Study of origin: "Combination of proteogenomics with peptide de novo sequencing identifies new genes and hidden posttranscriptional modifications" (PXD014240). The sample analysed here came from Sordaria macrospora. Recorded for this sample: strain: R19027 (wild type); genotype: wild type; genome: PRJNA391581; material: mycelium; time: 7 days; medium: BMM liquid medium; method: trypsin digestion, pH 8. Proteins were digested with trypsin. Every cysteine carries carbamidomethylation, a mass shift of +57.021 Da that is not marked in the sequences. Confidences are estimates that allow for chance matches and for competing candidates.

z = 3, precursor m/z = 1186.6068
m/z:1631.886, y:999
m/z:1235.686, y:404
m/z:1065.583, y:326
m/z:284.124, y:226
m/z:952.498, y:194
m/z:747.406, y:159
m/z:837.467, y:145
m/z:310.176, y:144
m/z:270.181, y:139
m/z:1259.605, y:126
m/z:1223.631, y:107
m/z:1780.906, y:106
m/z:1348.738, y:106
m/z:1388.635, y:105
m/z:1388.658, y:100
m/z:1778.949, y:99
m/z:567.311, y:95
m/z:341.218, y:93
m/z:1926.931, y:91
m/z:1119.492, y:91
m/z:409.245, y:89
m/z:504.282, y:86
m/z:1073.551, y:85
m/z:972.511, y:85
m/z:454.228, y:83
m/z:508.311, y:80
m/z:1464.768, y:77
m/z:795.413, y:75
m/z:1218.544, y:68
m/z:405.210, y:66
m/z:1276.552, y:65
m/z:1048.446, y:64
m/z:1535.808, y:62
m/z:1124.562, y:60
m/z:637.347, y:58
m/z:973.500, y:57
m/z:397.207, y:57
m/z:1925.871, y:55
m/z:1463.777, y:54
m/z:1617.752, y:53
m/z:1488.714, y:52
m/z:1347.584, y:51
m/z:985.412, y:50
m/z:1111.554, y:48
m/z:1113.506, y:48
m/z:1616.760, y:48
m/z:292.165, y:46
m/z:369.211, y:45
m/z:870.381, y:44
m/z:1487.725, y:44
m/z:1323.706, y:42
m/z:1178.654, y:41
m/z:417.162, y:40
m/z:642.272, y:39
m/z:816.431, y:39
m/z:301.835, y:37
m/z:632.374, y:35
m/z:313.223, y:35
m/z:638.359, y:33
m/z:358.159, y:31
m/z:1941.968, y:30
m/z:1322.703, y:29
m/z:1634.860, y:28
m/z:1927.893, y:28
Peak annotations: [(310.176, "y2"), (409.245, "y3"), (508.311, "y4"), (637.347, "y5"), (837.467, "y7"), (952.498, "y8"), (1065.583, "y9"), (1178.654, "y10"), (1235.686, "y11"), (1463.777, "y13"), (1631.886, "y15"), (1778.949, "y16"), (270.181, "b3"), (341.218, "b4"), (504.282, "b5"), (632.374, "b6"), (747.406, "b7"), (972.511, "b9"), (1073.551, "b10"), (1259.605, "b12"), (1388.658, "b13"), (1487.725, "b14"), (1616.760, "b15"), (1926.931, "b17"), (292.165, "y2-H2O"), (313.223, "a4"), (284.124, "int(PAD)"), (358.159, "int(EEV)"), (397.207, "int(PADL)"), (405.210, "int(AVAY)"), (417.162, "int(TGEE)"), (454.228, "int(PADLG)"), (567.311, "int(PADLGI)"), (642.272, "int(PQTGEE)"), (1617.752, "b15 isotope")]
Peptide candidates:
#1 VAVAYKDPQTGEEVEYFPADLGILDSLEVVYK 0.99
Modified residues: none | Chemical formula: C164H249N35O53 | Precursor mass error: +3.4 ppm | Matched intensity: 73% | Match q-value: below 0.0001 | Protein's organism: Sordaria macrospora | Order taken from the database: V1-V3, P8-Q9, G11-E12, P18-A19, D20-L21, S26-L27, Y31-K32